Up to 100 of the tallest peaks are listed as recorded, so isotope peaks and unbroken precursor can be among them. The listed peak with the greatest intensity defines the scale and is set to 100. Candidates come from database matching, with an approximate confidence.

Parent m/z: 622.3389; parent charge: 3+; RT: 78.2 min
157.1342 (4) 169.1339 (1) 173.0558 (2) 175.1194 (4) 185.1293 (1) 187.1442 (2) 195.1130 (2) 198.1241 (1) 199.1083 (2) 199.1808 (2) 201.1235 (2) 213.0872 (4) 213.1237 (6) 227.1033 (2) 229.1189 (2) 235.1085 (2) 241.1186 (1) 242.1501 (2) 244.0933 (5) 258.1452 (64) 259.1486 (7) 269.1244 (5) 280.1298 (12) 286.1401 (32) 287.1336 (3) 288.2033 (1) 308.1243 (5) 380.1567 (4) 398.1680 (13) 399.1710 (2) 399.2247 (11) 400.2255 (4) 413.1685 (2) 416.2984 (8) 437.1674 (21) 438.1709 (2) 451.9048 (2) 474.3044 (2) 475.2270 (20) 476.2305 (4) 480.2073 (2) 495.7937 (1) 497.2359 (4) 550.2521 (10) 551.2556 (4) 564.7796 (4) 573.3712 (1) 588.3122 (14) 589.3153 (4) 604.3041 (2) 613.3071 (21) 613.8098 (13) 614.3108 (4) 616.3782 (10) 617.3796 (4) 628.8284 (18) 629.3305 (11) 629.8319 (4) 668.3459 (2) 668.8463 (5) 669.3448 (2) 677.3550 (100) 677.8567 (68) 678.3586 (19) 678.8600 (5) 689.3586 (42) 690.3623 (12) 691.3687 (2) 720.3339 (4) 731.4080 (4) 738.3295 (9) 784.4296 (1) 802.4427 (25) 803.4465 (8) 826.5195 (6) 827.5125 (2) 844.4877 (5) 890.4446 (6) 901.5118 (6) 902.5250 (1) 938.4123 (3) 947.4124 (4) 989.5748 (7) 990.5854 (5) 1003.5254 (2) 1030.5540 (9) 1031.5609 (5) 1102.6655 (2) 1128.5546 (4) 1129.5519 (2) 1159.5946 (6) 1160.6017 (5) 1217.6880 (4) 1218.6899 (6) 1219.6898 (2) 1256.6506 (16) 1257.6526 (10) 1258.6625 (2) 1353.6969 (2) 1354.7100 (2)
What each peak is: 416.2984 y3 +LRK, 616.3782 y5 +AE, 731.4080 y6 +D, 844.4877 y7 +L, 1030.5540 y9 +GE, 1159.5946 y10 +E, 1256.6506 y11 +P, 628.8284 y11^2, 1353.6969 y12 +P, 677.3550 y12^2, 173.0558 b1 +(+57.02)-D, 286.1401 b2 +I, 399.2247 b3 +L, 668.3459 y12-H2O^2, 668.8463 y12-NH3^2, 258.1452 a2, 195.1130 PP internal, 199.1083 PE-CO internal, 201.1235 LD-CO internal, 227.1033 PE internal, 229.1189 LD internal, 413.1685 PEGE internal, 259.1486 a2 13C, 400.2255 b3 13C, 617.3796 y5 13C, 629.3305 y11^2 13C, 629.8319 y11^2 13C2, 669.3448 y12-NH3^2 13C, 677.8567 y12^2 13C, 678.3586 y12^2 13C2, 678.8600 y12^2 13C3, 1031.5609 y9 13C, 1160.6017 y10 13C, 1257.6526 y11 13C, 1258.6625 y11 13C2, 1354.7100 y12 13C
ID: (+57.02)-DILIPPEGELDAELRK (80%); D(+57.02)ILIPPEGELDAELRK (5%)
The fragments leave the site open.
Protein match: Titin (Ttn, A2ASS6) | Residues: 21475-21490

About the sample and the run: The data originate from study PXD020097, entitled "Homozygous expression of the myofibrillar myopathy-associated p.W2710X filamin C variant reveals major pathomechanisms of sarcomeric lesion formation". Biological source: Mus musculus. Sample details: material: soleus muscle fiber sarcoplasm, laser-microdissected; extract: tryptic digest. Proteins were digested with trypsin. The data come from Q Exactive.